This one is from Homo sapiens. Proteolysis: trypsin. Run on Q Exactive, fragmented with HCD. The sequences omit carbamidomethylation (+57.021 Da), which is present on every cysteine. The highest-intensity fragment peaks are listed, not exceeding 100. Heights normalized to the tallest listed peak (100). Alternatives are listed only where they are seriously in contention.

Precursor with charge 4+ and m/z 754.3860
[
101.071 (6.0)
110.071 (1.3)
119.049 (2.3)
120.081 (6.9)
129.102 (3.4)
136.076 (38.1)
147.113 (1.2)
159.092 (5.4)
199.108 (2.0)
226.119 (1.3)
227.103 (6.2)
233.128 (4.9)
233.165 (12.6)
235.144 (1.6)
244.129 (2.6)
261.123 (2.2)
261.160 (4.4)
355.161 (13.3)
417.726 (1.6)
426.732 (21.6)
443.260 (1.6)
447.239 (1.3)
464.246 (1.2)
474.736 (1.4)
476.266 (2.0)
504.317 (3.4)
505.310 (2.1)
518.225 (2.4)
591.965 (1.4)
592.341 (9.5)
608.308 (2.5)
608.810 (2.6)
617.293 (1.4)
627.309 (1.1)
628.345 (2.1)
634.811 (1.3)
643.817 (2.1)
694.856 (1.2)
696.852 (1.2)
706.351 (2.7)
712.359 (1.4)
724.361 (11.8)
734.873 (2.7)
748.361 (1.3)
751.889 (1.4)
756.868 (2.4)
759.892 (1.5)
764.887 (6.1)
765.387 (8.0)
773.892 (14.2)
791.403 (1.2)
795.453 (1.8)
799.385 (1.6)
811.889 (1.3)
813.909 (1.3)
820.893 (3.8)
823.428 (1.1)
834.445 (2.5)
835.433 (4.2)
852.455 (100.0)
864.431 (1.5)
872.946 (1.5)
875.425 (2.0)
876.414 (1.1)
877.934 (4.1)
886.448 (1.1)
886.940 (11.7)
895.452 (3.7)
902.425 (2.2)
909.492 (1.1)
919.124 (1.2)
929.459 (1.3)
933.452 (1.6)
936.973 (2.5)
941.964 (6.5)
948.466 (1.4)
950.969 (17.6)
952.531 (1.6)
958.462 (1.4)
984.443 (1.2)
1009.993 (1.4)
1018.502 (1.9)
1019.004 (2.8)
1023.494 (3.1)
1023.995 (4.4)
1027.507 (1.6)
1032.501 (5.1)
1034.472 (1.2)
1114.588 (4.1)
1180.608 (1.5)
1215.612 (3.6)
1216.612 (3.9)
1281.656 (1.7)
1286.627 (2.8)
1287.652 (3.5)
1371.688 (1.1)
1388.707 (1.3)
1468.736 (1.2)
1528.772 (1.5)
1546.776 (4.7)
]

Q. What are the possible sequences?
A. FIWTNHKFNVTGTPEQYVPYSTTRK
Assignment confidence: 0.99
Competing matches: -

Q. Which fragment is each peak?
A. 852.46: y7; 136.08: imm(Y); 426.73: y7 2+; 950.97: b16 2+; 773.89: b13 2+; 355.16: internal PEQ; 233.17: a2; 886.94: b15 2+; 592.34: y5; 765.39: b13-NH3 2+; 120.08: imm(F); 941.96: b16-H2O 2+; 227.10: internal PE; 764.89: b13-H2O 2+; 101.07: imm(Q); 159.09: imm(W); 1032.50: b17 2+; 233.13: internal PY-CO; 1546.78: b13; 261.16: b2; 1024.00: b17-NH3 2+; 835.43: y7-NH3; 1114.59: y9; 877.93: b15-H2O 2+; 1287.65: b10; 129.10: y1-H2O; 1023.49: b17-H2O 2+; 706.35: internal PYSTTR; 734.87: y12 2+; 834.45: y7-H2O; 518.23: internal PEQY; 261.12: internal PY; 505.31: y4; 476.27: y8 2+; 199.11: internal TP; 799.39: b6; 417.73: y7-H2O 2+; 1528.77: b13-H2O; 864.43: y15 2+; 617.29: internal PEQYV; 1388.71: b11; 110.07: imm(H); 447.24: b3; 813.91: y14 2+; 147.11: y1; 1468.74: y12; 694.86: b11 2+; 464.25: b7 2+; 1371.69: y11

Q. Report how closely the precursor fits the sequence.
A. Theory gives m/z 754.3844; the error is then +2.1 ppm.

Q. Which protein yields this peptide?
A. NADH dehydrogenase [ubiquinone] 1 alpha subcomplex subunit 12 (NDUFA12, Q9UI09), residues 108 to 132.

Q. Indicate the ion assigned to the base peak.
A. Identity of m/z 852.455: y7 - the last 7 residues (PYSTTRK), charge 1+.

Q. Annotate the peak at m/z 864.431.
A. The annotation at m/z 864.431 is y15 2+, which stands for the last 15 residues (TGTPEQYVPYSTTRK), charge 2+.